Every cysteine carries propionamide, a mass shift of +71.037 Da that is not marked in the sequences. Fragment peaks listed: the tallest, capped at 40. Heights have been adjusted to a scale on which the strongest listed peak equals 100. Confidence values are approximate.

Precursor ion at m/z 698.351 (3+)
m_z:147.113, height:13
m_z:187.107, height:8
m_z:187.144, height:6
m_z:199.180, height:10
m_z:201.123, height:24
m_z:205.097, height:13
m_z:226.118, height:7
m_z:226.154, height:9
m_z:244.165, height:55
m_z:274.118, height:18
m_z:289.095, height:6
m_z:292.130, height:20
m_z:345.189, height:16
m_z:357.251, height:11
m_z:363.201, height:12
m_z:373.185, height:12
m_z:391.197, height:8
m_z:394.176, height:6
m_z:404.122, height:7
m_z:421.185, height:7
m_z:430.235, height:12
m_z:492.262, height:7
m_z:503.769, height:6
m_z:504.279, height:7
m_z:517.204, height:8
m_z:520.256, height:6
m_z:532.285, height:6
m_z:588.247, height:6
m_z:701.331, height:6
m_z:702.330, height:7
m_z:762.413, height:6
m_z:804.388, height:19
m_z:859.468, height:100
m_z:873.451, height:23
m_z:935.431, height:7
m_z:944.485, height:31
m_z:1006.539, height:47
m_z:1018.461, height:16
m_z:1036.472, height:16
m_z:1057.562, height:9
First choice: KFLDGNEMTLADCNLLPK
ID confidence: 98%
Modifications: only the fixed ones
Molecular formula: C91H149N23O29S2
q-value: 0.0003
Source protein: Chloride intracellular channel protein 4 (CLIC4, Q9XSA7)
Protein positions: 177-194
Organism: Bos taurus
Order not shown by the fragments: K1-D4, G5-E7, D12-L15
Assigned peaks:
m_z:147.113, height:13, assignment:y1
m_z:187.107, height:8, assignment:unassigned
m_z:187.144, height:6, assignment:unassigned
m_z:199.180, height:10, assignment:unassigned
m_z:201.123, height:24, assignment:unassigned
m_z:205.097, height:13, assignment:unassigned
m_z:226.118, height:7, assignment:unassigned
m_z:226.154, height:9, assignment:y2-H2O
m_z:244.165, height:55, assignment:y2
m_z:274.118, height:18, assignment:unassigned
m_z:289.095, height:6, assignment:unassigned
m_z:292.130, height:20, assignment:unassigned
m_z:345.189, height:16, assignment:unassigned
m_z:357.251, height:11, assignment:y3
m_z:363.201, height:12, assignment:unassigned
m_z:373.185, height:12, assignment:unassigned
m_z:391.197, height:8, assignment:unassigned
m_z:394.176, height:6, assignment:unassigned
m_z:404.122, height:7, assignment:internal-DCN
m_z:421.185, height:7, assignment:unassigned
m_z:430.235, height:12, assignment:unassigned
m_z:492.262, height:7, assignment:unassigned
m_z:503.769, height:6, assignment:unassigned
m_z:504.279, height:7, assignment:b4
m_z:517.204, height:8, assignment:internal-DCNL
m_z:520.256, height:6, assignment:unassigned
m_z:532.285, height:6, assignment:unassigned
m_z:588.247, height:6, assignment:unassigned
m_z:701.331, height:6, assignment:y12-NH3++
m_z:702.330, height:7, assignment:unassigned
m_z:762.413, height:6, assignment:unassigned
m_z:804.388, height:19, assignment:b7
m_z:859.468, height:100, assignment:unassigned
m_z:873.451, height:23, assignment:y7
m_z:935.431, height:7, assignment:b8
m_z:944.485, height:31, assignment:y8
m_z:1006.539, height:47, assignment:unassigned
m_z:1018.461, height:16, assignment:b9-H2O
m_z:1036.472, height:16, assignment:b9
m_z:1057.562, height:9, assignment:y9

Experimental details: organism=Bos taurus. Conditions of this sample: strain: German Holstein; material: kidney cortex and medulla; medium: total mixed ration, 15% crude protein. Enzyme used for proteolysis: trypsin. The data come from Q Exactive HF.